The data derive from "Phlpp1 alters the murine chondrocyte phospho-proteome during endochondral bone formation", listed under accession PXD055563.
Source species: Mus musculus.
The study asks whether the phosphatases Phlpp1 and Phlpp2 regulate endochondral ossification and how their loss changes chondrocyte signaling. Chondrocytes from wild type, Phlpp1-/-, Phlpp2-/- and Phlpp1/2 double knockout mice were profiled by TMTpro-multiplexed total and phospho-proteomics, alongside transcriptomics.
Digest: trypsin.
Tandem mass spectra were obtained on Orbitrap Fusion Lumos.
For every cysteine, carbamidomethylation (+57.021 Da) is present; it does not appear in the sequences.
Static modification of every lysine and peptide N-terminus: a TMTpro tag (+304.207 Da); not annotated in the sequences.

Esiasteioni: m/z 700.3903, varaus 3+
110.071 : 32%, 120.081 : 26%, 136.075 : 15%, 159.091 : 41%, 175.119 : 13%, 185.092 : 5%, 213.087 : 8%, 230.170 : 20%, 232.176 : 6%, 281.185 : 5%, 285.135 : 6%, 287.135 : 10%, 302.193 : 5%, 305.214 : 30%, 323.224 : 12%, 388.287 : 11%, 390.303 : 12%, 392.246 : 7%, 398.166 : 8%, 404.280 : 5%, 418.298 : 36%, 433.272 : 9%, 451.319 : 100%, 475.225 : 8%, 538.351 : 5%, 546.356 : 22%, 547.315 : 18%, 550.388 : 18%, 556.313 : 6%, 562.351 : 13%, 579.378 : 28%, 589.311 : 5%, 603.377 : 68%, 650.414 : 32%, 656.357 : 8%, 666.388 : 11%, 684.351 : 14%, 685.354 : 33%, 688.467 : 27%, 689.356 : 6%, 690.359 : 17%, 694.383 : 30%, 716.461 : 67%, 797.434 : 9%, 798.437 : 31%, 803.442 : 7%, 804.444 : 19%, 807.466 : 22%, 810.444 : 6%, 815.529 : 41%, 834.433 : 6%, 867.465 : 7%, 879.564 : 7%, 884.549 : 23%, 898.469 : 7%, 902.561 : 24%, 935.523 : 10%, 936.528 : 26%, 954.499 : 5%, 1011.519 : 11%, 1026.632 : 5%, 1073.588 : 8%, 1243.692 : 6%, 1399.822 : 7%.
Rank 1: LQGIVSWGSGCAQK
Match probability: 0.99
Modifications: only the fixed ones; Explained intensity: 55%; Bonds covered: 13 of 13; From protein: Serine protease 1 (PRSS1, P00760); Taxon: Bos taurus; Precursor neutral mass: 2098.149 Da
Labelled peaks: {"159.091": "imm W", "305.214": "cleaved tag", "390.303": "a1", "418.298": "b1", "451.319": "y1", "546.356": "b2", "562.351": "y2-NH3", "579.378": "y2", "603.377": "b3", "650.414": "y3", "688.467": "a4", "694.383": "precursor-H2O³⁺", "716.461": "b4", "810.444": "y4", "815.529": "b5", "867.465": "y5", "884.549": "b6-H2O", "902.561": "b6", "954.499": "y6", "1011.519": "y7"}